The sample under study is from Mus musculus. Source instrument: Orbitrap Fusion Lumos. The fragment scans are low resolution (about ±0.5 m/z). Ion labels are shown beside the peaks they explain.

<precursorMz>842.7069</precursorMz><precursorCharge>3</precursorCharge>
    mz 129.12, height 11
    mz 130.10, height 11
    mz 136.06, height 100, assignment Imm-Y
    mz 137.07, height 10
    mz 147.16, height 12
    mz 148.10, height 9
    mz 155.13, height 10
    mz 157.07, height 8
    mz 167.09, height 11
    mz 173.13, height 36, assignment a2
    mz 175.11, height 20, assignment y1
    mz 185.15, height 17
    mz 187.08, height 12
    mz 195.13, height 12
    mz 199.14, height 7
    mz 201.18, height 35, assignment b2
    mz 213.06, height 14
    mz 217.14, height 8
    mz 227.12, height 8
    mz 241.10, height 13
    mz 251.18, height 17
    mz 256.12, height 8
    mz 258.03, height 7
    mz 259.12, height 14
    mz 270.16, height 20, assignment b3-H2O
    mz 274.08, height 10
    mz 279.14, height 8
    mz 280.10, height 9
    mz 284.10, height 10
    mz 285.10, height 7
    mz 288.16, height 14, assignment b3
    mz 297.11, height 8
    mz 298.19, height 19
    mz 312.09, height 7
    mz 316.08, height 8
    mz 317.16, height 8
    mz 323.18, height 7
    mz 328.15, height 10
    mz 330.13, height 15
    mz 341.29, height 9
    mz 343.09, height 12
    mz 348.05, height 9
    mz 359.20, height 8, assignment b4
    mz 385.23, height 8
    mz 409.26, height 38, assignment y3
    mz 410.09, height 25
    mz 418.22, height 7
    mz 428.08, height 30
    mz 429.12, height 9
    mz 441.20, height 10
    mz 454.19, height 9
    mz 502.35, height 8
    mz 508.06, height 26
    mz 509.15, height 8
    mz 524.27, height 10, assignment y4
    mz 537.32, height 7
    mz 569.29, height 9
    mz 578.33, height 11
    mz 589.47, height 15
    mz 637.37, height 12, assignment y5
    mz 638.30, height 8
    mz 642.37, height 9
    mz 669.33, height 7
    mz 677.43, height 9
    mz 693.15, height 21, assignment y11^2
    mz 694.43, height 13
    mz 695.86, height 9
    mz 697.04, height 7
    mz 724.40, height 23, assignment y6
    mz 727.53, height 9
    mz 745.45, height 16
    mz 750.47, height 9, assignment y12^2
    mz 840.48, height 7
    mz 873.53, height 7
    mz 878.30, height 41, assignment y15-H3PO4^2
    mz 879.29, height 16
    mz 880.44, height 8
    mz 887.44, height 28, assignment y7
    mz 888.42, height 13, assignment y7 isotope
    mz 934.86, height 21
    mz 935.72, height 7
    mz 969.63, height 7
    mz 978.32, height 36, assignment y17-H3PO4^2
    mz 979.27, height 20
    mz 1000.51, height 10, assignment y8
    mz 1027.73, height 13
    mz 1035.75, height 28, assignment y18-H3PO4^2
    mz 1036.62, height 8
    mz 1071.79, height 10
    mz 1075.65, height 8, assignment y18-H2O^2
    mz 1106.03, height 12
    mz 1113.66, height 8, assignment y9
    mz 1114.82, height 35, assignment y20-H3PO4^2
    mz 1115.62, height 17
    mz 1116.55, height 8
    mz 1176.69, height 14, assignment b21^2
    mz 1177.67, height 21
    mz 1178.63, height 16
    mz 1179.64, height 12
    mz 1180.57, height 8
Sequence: AESADSLGS[Phospho]EDRDLLYSIDAYR
Conf.: 95%
Not ruled out: AESADS[Phospho]LGSEDRDLLYSIDAYR (5%)
Elemental formula: C103H161N28O44P
Bonds covered: 13 of 21
From protein: Anillin (Anln, Q8K298)
Residues: 651-672
Taxon: Mus musculus
Stretches of unproven order: A1-E2, D5-E10, R12-D13, A20-Y21